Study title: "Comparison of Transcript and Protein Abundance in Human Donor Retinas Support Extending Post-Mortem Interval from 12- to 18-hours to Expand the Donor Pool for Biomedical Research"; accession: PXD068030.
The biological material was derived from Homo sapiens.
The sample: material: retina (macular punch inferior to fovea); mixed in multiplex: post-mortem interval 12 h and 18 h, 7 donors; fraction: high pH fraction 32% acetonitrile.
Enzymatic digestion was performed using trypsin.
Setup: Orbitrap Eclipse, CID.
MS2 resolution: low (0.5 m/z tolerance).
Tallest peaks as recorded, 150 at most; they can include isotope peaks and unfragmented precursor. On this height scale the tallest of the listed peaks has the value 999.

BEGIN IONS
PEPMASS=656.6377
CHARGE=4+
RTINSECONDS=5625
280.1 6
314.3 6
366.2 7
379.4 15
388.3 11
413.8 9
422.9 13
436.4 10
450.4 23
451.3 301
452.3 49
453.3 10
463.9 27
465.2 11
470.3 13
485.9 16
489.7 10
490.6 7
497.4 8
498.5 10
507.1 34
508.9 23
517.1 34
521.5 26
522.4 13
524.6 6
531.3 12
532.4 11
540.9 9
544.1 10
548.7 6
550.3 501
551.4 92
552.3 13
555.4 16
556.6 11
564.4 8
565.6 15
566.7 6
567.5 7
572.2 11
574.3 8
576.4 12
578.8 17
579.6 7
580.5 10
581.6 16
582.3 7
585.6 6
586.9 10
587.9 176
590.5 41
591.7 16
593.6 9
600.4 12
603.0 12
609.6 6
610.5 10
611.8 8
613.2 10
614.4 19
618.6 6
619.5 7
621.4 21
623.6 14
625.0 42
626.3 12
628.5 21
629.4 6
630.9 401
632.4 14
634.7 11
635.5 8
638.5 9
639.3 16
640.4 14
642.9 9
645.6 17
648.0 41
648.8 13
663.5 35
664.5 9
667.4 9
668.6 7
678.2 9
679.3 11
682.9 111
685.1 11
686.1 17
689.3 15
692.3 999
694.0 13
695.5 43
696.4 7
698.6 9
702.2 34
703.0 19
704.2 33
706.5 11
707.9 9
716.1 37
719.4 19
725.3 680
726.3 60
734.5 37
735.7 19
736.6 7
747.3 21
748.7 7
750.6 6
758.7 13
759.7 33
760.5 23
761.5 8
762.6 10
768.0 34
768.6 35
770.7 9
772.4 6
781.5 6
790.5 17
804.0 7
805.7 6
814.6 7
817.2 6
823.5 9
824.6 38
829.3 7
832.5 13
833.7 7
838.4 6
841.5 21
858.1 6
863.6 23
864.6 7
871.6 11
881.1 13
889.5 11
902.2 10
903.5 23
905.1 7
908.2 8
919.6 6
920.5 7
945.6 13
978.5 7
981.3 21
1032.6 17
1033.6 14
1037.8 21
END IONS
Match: (+304.21)-WHESIK(+304.21)EELEALVK(+304.21) [confident]
PTMs: a TMTpro tag on the N-terminus, a TMTpro tag on K6 and a TMTpro tag on K14
Monoisotopic mass: 2622.5203 Da
Error: +0.5 ppm
Protein match: Dihydropyrimidinase-related protein 4 (DPYSL4, O14531)
Location: 144-157
Neutral mass: 2622.522 Da
Peak annotations: y1 at 451.3, y1+i at 452.3, y2 at 550.3, y2+i at 551.4, b9^3 at 587.9, b2 at 628.5, b2+i at 629.4, b10^3 at 630.9, y3 at 663.5, y3+i at 664.5, b12^3 at 692.3, b6^2 at 695.5, b13^3 at 725.3, y4 at 734.5, b8^2 at 824.6, y5 at 863.6, y5+i at 864.6, b11^2 at 981.3, b12^2 at 1037.8